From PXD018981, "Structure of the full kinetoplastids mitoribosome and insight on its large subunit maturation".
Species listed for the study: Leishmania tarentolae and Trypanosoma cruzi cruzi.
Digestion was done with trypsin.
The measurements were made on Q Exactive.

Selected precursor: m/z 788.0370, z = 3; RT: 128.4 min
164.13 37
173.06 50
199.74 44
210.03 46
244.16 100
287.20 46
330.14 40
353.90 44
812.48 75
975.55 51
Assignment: GDGSTDNGHQVTSMYLNDLLPK
Reliability: 0.60
Other contenders: none of these (confidence 0.40)
Precursor neutral mass: 2361.089 Da
Fragment ions: 173.06 -> b2, 244.16 -> y2, 812.48 -> y7, 975.55 -> y8